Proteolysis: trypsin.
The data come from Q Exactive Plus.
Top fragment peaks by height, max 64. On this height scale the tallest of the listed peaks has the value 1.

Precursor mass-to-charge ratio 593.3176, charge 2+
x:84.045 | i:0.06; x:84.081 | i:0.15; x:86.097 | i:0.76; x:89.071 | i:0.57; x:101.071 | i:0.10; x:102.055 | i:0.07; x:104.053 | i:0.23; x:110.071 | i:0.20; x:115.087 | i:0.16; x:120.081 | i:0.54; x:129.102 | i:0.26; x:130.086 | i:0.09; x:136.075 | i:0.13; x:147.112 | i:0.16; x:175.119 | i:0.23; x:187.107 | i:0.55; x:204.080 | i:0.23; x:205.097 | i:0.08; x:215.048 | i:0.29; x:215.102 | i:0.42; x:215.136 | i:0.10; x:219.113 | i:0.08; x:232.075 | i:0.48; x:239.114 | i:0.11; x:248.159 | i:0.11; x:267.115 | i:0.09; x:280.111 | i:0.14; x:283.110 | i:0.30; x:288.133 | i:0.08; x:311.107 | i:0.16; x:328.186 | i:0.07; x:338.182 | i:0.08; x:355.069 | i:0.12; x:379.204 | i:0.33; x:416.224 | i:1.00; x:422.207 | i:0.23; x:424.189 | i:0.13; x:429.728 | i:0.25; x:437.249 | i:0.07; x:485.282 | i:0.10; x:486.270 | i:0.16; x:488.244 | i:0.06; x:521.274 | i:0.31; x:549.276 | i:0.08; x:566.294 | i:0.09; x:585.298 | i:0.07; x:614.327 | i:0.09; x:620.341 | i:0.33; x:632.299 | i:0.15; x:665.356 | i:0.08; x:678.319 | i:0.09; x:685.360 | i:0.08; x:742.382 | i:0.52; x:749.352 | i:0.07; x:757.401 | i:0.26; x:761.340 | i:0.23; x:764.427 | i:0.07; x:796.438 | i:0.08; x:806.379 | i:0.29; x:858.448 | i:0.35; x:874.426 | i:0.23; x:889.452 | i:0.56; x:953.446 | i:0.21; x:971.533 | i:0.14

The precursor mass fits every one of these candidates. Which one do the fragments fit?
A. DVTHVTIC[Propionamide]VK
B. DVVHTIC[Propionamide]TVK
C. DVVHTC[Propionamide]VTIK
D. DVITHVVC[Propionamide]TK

Answer: D

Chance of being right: 0.90
Marked peaks: 84.08 [K-NH3 immonium], 86.10 [L/I immonium], 110.07 [H immonium], 129.10 [y1-H2O], 130.09 [y1-NH3], 147.11 [y1], 187.11 [a2], 215.10 [b2], 248.16 [y2], 328.19 [b3], 338.18 [internal THV], 379.20 [y6++], 422.21 [y3], 429.73 [y7++], 437.25 [internal THVV], 486.27 [y8++], 521.27 [y4], 566.29 [b5], 620.34 [y5], 665.36 [b6], 757.40 [y6], 764.43 [b7], 858.45 [y7], 971.53 [y8]